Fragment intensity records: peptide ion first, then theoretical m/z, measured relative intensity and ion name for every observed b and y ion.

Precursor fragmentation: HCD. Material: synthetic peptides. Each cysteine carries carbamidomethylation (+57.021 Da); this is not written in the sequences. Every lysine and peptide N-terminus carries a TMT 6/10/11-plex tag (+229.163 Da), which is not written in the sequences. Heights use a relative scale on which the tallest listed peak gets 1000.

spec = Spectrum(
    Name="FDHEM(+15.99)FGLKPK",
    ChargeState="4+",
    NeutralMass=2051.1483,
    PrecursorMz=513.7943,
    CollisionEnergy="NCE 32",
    peak_list=[(237.168, 48, "y2^2"), (315.166, 484, "b3^2"), (376.276, 65, "y1"), (377.239, 16, "b1"), (379.687, 709, "b4^2"), (415.797, 226, "y3^2"), (453.205, 403, "b5^2"), (472.339, 177, "y4^2"), (473.328, 597, "y2"), (492.266, 516, "b2"), (500.850, 774, "y5^2"), (520.971, 65, "y9^3"), (526.739, 65, "b6^2"), (527.283, 97, "b9^3"), (555.250, 97, "b7^2"), (574.384, 1000, "y6^2"), (629.324, 419, "b3"), (647.901, 323, "y7^2"), (712.423, 81, "y8^2"), (758.367, 81, "b4"), (790.421, 16, "b9^2")]
)

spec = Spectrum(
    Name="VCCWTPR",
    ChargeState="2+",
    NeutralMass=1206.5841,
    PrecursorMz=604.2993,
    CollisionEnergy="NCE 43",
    peak_list=[(175.119, 721, "y1"), (272.172, 1000, "y2"), (329.239, 794, "b1"), (373.219, 162, "y3"), (489.269, 721, "b2"), (559.299, 206, "y4"), (649.300, 941, "b3"), (719.329, 132, "y5"), (835.379, 279, "b4"), (879.360, 279, "y6"), (936.427, 103, "b5")]
)

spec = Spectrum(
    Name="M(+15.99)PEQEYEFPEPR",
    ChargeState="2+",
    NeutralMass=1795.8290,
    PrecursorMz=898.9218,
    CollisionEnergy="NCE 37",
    peak_list=[(175.119, 170, "y1"), (272.172, 1000, "y2"), (377.206, 170, "b1"), (498.267, 150, "y4"), (603.301, 20, "b3"), (645.336, 300, "y5"), (710.823, 10, "y11^2"), (731.360, 10, "b4"), (774.378, 40, "y6"), (860.402, 40, "b5"), (937.441, 140, "y7"), (1023.465, 10, "b6"), (1066.484, 60, "y8"), (1152.508, 30, "b7"), (1194.543, 100, "y9"), (1323.585, 40, "y10"), (1420.638, 340, "y11")]
)

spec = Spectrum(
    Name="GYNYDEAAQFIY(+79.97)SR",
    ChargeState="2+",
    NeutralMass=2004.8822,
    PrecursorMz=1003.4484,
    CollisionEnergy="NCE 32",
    peak_list=[(175.119, 340, "y1"), (262.151, 160, "y2"), (287.192, 310, "b1"), (450.255, 290, "b2"), (505.181, 340, "y3"), (564.298, 350, "b3"), (618.265, 170, "y4"), (727.361, 190, "b4"), (765.333, 310, "y5"), (842.388, 1000, "b5"), (893.392, 30, "y6"), (964.429, 330, "y7"), (971.431, 470, "b6"), (1035.466, 310, "y8"), (1042.468, 300, "b7"), (1113.505, 310, "b8"), (1164.509, 360, "y9"), (1241.564, 340, "b9"), (1279.535, 150, "y10"), (1388.632, 180, "b10"), (1442.599, 110, "y11"), (1501.716, 120, "b11"), (1556.642, 80, "y12"), (1719.705, 60, "y13"), (1744.746, 30, "b12"), (1831.778, 80, "b13")]
)